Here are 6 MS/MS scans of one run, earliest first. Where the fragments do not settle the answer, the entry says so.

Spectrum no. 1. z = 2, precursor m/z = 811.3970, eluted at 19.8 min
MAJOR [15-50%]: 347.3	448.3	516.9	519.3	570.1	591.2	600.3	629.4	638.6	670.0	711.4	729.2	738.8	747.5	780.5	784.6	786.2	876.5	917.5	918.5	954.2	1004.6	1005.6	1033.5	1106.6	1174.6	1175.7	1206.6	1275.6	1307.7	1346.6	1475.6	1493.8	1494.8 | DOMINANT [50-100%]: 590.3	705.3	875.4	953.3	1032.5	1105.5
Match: no confident match
Neutral mass: 1620.779 Da

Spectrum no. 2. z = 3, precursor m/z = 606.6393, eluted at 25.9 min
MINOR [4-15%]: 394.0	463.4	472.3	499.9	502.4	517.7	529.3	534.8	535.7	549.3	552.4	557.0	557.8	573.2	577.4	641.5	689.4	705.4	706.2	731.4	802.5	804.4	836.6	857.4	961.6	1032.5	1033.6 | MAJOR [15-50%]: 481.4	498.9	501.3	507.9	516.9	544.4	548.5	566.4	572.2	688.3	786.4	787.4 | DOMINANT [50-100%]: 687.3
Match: no reliable match
Neutral mass: 1816.896 Da

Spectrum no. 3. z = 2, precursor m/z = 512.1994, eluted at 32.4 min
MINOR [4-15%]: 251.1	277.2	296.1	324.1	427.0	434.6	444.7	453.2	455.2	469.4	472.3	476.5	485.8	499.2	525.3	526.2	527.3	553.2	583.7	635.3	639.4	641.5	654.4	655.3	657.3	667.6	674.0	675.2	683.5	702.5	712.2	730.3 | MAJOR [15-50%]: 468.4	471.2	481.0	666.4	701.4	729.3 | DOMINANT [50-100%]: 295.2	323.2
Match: no peptide assigned
Neutral mass: 1022.384 Da

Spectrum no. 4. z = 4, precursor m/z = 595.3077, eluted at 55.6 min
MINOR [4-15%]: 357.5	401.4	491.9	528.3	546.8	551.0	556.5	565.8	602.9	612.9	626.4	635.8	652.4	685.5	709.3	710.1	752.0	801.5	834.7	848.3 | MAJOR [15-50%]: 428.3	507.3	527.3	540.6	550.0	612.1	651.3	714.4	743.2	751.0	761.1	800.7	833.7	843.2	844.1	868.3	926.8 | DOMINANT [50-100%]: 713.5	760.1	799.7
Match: no reliable match
Neutral mass: 2377.202 Da

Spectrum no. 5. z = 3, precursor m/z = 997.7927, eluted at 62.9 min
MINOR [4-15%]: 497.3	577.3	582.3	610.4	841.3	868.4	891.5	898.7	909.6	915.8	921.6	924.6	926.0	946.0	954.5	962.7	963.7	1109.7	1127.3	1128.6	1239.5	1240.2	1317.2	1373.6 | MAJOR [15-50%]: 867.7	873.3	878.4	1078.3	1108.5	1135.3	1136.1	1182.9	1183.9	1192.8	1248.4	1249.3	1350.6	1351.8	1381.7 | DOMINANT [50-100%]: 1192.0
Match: MVEHILNTEENWNSWKNEGCPSFVK, high, 90%
Taxon: Homo sapiens; Neutral mass: 2990.356 Da
Assigned peaks:
ion	m/z
b4	497.3
y5	577.3
a5	582.3
b5	610.4
y14^2 or b14-NH3^2	841.3
y22^3	878.4
y15^2	898.7
y18^2	1078.3
y10	1108.5
y10 iso1	1109.7
y19^2	1135.3
y20^2	1192.0
y21^2	1248.4
b23^2	1373.6
y12	1381.7

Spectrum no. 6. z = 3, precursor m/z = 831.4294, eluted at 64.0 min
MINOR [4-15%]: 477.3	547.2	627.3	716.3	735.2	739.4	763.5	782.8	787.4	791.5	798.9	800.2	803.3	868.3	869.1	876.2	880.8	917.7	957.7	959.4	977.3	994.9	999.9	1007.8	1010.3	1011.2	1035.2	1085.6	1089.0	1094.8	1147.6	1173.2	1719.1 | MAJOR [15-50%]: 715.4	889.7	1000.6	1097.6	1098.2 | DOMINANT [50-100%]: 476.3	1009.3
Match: AQVPGSSPGLLSLSLNQQPAAPECK, high, 90%
Taxon: Homo sapiens; Neutral mass: 2491.266 Da
Assigned peaks:
ion	m/z
y4	476.3
y4 iso1	477.3
y5	547.2
b7	627.3
y7	715.4
y7 iso1	716.3
b9-H2O	763.5
y15^2	800.2
y17-H2O^2	876.2
b18^2	889.7
y19^2	977.3
b11	1007.8
b21^2	1009.3
y10	1085.6
b12	1094.8
y22^2	1097.6

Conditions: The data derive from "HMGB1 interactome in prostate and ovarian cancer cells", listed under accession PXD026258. Species of origin: Homo sapiens. Recorded for this sample: strain: PC-3; material: cancer cells; treatment: anti-THOC5 immunoprecipitation. The proteins had been digested by trypsin. Which instrument and fragmentation? LTQ Orbitrap Velos and CID. Fragment m/z values are accurate only to about 0.5.